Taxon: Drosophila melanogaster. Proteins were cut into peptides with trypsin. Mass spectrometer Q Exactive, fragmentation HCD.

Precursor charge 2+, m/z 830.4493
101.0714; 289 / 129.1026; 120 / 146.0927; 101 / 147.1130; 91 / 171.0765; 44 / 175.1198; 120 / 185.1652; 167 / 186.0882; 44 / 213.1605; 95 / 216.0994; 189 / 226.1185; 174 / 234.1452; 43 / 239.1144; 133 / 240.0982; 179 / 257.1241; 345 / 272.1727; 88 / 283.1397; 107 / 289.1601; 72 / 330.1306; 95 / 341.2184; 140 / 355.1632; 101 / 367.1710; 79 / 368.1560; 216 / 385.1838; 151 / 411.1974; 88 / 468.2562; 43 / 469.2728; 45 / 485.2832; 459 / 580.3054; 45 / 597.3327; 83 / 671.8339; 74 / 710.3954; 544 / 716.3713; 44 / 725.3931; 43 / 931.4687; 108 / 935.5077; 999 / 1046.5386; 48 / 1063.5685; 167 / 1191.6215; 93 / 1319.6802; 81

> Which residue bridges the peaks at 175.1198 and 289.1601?
The distance between the peaks is 114.0403, which fits the residue mass of asparagine (N), 114.0429.

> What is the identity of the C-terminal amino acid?
That is arginine (R).

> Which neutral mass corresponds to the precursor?
Neutral mass: 1658.884 Da; formula: (m/z − 1.00728) × 2.

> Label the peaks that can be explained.
101.0714 immonium Q, 175.1198 y1, 185.1652 a2, 213.1605 b2, 226.1185 internal QP, 257.1241 internal QQ, 289.1601 y2, 341.2184 b3, 385.1838 internal QQQ, 468.2562 y8^2, 469.2728 b4, 485.2832 y4, 580.3054 b5-NH3, 597.3327 b5, 710.3954 y6, 725.3931 b6, 935.5077 y8, 1046.5386 y9-NH3, 1063.5685 y9, 1191.6215 y10, 1319.6802 y11

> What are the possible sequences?
LVQQQQPQPQPVNR
Assignment confidence: almost certain

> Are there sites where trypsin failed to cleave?
Missed sites: 0.

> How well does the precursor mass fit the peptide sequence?
Calc. m/z 830.4499, error -0.7 ppm.

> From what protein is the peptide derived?
MIP13274p (CG32306-RD, D0IQG5), residues 1725 to 1738; number of other genes with the same peptide: 2.

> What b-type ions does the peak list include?
b2, b3, b4, b5 and b6.